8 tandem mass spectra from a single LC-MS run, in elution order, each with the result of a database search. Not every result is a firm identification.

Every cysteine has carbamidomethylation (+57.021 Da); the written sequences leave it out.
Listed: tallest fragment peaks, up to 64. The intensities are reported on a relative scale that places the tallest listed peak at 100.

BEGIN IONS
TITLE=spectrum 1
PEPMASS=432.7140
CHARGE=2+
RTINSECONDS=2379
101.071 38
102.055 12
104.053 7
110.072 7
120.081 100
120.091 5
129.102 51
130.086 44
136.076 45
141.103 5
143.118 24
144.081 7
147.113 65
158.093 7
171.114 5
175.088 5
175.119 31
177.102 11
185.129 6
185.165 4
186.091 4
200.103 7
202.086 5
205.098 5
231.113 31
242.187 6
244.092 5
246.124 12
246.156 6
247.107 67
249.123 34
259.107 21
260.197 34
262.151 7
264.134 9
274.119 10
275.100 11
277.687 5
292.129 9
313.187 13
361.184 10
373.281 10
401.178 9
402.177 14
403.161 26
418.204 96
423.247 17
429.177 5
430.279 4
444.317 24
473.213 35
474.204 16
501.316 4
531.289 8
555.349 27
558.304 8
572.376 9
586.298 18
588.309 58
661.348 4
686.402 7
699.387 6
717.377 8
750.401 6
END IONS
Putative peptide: EFGLGGER
Match confidence: 90%
Other candidates: -
Theoretical neutral mass: 863.4137 Da
Error: -0.3 ppm
Intensity explained: 32%
Backbone bonds with an ion: 5 of 7
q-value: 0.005
Organism: Cupriavidus metallidurans
Residues the ladder does not order: E1-F2, G6-E7
Marked peaks: y1 (175.119) | y3 (361.184) | y4 (418.204) | y5 (531.289) | y6 (588.309) | y1-NH3 (158.093) | y4-NH3 (401.178) | b2-H2O (259.107) | a1 (102.055) | a2 (249.123) | internal GGE (244.092) | immonium F (120.081)

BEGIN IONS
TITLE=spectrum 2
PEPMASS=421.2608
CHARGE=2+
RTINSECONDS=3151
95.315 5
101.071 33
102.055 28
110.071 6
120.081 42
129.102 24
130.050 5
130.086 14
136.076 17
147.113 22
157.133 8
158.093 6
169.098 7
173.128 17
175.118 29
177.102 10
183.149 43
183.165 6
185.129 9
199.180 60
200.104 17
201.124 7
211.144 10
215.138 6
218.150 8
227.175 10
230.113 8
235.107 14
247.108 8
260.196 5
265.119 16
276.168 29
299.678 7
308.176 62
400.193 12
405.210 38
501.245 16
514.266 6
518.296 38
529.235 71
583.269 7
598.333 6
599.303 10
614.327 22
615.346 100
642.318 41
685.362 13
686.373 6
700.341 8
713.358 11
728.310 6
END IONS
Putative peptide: LLPIETR
Match confidence: 85%
Other candidates: none of these (prob. 15%)
Theoretical neutral mass: 840.5069 Da
Error: +0.2 ppm
Intensity explained: 40%
Backbone bonds with an ion: 5 of 6
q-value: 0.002
Organism: Cupriavidus metallidurans
Residues the ladder does not order: none
Marked peaks: y1 (175.118) | y2 (276.168) | y3 (405.210) | y4 (518.296) | y5 (615.346) | y5++ (308.176) | b2 (227.175) | y1-NH3 (158.093) | a2 (199.180) | immonium E (102.055)

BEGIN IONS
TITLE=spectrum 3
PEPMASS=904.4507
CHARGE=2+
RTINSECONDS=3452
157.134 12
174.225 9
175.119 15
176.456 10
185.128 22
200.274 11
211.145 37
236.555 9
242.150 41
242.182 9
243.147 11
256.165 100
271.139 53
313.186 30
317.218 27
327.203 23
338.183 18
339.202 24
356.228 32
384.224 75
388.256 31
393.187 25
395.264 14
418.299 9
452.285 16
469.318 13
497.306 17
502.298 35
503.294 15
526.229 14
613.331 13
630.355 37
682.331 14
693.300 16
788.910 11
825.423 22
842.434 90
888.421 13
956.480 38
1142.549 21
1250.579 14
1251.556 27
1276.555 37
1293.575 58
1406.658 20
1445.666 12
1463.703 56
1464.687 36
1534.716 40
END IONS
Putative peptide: no confident match

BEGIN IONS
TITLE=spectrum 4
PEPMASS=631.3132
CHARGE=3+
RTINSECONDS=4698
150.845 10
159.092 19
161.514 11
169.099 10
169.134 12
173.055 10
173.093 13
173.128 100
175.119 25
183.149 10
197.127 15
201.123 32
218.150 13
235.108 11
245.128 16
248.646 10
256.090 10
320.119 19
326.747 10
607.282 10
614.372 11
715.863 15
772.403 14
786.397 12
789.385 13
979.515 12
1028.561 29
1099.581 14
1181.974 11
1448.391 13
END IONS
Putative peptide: unidentified

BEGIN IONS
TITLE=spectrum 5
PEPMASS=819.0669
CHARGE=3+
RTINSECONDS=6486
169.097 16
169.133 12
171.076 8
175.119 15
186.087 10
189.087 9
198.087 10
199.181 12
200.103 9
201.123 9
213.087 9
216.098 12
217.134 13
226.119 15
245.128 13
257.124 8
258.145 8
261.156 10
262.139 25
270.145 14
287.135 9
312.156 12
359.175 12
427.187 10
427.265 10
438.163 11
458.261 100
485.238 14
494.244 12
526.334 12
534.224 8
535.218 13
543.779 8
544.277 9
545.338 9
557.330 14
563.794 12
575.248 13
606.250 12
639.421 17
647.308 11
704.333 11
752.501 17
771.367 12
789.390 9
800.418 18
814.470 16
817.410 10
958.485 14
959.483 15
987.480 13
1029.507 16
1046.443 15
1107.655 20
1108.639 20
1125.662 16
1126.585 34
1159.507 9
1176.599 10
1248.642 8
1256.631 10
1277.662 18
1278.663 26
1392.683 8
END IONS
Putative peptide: unknown
Seems to contain ions of: KANIVIIGTGGTIAGAGAAATNTAAYQSAVVPVDK [z=4] - y2 (262.139) | b4 (427.265) | y4 (458.261) | b5 (526.334) | y5 (557.330) | b6 (639.421) | b7 (752.501) | y8 (814.470) | b12 (1125.662)

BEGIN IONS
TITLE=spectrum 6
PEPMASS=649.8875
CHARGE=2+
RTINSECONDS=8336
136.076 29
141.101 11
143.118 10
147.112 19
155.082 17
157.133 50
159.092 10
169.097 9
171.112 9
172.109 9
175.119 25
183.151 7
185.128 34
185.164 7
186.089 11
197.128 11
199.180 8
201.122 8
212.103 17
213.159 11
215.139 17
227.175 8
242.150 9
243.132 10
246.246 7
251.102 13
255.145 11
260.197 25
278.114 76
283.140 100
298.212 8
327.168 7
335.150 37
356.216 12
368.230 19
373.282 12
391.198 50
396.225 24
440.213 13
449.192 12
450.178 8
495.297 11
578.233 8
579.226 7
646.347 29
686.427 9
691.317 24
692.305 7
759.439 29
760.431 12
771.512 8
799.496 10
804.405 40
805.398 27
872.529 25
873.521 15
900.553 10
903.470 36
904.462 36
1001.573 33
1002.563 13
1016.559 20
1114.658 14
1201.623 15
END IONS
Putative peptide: ALLELLSEVGVR
Match confidence: 90%
Other candidates: -
Theoretical neutral mass: 1297.7606 Da
Error: -0.1 ppm
Intensity explained: 21%
Backbone bonds with an ion: 6 of 11
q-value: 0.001
Organism: Cupriavidus metallidurans
Residues the ladder does not order: A1-L2, S7-V11
Marked peaks: y1 (175.119) | y6 (646.347) | y7 (759.439) | y8 (872.529) | y9 (1001.573) | y10 (1114.658) | b2 (185.128) | b3 (298.212) | a2 (157.133) | internal LLE (356.216)

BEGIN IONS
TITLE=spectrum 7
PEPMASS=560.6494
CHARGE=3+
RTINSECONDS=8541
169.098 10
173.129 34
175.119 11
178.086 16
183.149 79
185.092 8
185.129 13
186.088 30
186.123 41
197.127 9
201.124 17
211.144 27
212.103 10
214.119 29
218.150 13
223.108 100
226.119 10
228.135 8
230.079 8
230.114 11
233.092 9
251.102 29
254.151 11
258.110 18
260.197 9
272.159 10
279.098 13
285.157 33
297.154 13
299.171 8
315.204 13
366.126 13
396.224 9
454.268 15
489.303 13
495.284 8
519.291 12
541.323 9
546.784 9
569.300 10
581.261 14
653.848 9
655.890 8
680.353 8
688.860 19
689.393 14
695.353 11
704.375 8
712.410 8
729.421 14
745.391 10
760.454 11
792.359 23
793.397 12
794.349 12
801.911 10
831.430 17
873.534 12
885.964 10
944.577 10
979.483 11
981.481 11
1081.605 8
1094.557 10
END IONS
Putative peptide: AGELVEHALASIAASLK
Match confidence: 90%
Other candidates: -
Theoretical neutral mass: 1678.9254 Da
Error: +0.6 ppm
Intensity explained: 11%
Backbone bonds with an ion: 7 of 16
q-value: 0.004
Organism: Cupriavidus metallidurans
Residues the ladder does not order: A1-E3, L4-E6, A10-I12, A13-S15, L16-K17
Marked peaks: y2 (260.197) | y5 (489.303) | y8 (760.454) | y9 (873.534) | y10 (944.577) | y11++ (541.323) | b3 (258.110) | y4-NH3++ (201.124) | a3 (230.114)

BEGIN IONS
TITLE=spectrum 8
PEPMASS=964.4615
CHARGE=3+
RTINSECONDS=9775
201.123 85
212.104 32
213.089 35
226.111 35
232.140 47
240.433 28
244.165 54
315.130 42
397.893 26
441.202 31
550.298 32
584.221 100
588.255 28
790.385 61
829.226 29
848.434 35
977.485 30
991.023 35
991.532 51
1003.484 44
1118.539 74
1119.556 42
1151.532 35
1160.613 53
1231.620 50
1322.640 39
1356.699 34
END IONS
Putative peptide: unknown

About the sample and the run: The origin of the sample is Cupriavidus metallidurans CH34. Sample details: medium: Tris-buffered mineral salt medium with sodium gluconate. Proteins were cut into peptides with trypsin. Acquired on Orbitrap Exploris 480 with HCD.